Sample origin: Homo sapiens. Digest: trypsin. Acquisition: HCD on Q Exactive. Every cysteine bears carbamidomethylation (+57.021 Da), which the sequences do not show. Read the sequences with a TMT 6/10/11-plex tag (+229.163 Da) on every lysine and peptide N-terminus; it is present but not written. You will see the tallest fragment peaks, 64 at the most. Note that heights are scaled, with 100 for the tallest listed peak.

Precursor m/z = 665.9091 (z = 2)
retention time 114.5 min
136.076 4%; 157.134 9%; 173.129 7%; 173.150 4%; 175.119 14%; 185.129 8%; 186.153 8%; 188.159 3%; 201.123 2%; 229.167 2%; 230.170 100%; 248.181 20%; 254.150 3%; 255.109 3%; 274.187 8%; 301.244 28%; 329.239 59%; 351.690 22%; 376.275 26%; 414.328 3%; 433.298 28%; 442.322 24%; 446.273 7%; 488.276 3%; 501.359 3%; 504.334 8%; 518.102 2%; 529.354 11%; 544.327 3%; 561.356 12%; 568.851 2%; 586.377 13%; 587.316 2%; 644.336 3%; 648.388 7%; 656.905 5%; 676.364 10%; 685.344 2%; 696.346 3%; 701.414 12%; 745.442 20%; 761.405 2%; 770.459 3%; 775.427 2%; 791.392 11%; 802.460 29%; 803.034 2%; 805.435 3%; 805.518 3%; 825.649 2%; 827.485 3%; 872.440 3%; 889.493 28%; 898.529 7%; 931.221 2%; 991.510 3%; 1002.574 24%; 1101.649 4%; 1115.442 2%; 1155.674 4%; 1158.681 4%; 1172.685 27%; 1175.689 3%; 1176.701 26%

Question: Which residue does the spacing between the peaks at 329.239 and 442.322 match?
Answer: Delta = 113.083; match: leucine or isoleucine (L/I) (residue mass 113.084).

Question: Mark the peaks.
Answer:
376.275	y1
433.298	y2
504.334	y3
561.356	y4
648.388	y5
745.442	y6
802.460	y7
889.493	y8
1002.574	y9
329.239	b1
442.322	b2
529.354	b3
586.377	b4
770.459	b6
827.485	b7
898.529	b8
544.327	y4-NH3
301.244	a1
414.328	a2
501.359	a3
656.905	precursor-H2O²⁺
173.129	LS-CO internal
201.123	LS internal
230.170	tag ion

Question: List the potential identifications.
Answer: VLSGPSGAGK
Posterior probability: 99%

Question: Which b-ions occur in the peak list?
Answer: b1, b2, b3, b4, b6, b7 and b8.

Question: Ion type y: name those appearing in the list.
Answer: y1, y2, y3, y4, y5, y6, y7, y8 and y9.

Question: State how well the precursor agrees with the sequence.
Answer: theoretical_mz=665.9084; error=+1.1 ppm.